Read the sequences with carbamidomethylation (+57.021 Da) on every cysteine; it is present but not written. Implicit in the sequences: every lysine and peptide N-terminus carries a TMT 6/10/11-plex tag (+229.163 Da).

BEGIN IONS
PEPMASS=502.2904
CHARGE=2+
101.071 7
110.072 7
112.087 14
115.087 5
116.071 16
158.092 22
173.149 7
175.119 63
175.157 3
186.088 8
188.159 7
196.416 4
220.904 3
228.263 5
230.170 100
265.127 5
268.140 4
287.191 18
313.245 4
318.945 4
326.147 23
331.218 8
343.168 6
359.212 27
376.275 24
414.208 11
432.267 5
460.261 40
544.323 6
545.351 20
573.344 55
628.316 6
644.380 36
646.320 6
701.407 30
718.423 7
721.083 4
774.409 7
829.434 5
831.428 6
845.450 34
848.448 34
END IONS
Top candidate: ETLAGQR
Confidence in the match: 98%
Precursor error: +0.1 ppm
Share of listed intensity explained: 65%
Backbone bonds with an ion: 6 of 6
Source protein: Interleukin-1 receptor-associated kinase 1 (IRAK1, P51617)
Position in protein: 416-422
Organism: Homo sapiens
Cleavage: one end was not made by the enzyme
Order not fixed by the main ion series: none
Interpreted peaks: whole tag at 230.17; y1 at 175.12; b3 at 573.34; b2 at 460.26; b4 at 644.38; b5 at 701.41; b1 at 359.21; y1-NH3 at 158.09; a3 at 545.35; immonium R-NH3 at 112.09; y4-NH3 at 414.21; internal-GQ at 186.09; a1 at 331.22; immonium Q at 101.07; y5 at 544.32; y3-NH3 at 343.17; a2 at 432.27

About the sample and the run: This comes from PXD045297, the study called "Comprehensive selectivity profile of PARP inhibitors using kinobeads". Sample species: Homo sapiens. Sample details: material: lysate mix of HEK293, K-562, HepG2 cells and placenta; method: kinobeads pull-down, TMT labelled. Digestion of the proteins employed trypsin.